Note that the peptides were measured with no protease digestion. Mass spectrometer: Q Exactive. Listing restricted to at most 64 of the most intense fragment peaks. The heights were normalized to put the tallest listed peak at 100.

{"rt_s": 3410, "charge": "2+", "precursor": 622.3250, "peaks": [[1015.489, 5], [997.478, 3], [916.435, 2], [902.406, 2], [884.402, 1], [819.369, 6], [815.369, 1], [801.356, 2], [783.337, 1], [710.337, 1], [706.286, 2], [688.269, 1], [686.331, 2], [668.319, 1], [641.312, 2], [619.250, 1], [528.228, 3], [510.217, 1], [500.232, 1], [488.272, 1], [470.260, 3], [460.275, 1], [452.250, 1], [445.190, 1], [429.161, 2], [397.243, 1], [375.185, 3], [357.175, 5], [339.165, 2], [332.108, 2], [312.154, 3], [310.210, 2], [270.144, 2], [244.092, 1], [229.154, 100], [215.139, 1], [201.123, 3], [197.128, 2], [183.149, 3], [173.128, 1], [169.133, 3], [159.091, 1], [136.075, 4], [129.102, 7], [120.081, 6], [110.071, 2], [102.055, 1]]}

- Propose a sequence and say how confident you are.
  {"ISSSISEDPVPI": 0.99}

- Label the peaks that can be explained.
  * 102.055 = imm E
* 169.133 = internal PV-CO
* 173.128 = a2
* 197.128 = internal PV
* 201.123 = b2
* 229.154 = y2
* 270.144 = b3-H2O
* 310.210 = y3-H2O
* 312.154 = internal DPV
* 332.108 = internal SED
* 357.175 = b4-H2O
* 375.185 = b4
* 429.161 = internal SEDP
* 445.190 = internal ISED
* 460.275 = a5
* 470.260 = b5-H2O
* 488.272 = b5
* 686.331 = b7-H2O
* 801.356 = b8-H2O
* 819.369 = b8
* 997.478 = b10-H2O
* 1015.489 = b10

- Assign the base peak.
  m/z: 229.154 | Ion: y2 | Description: the last 2 residues (PI), charge 1+

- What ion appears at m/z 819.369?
  The signal at m/z 819.369 corresponds to b8, namely the first 8 residues (ISSSISED), charge 1+.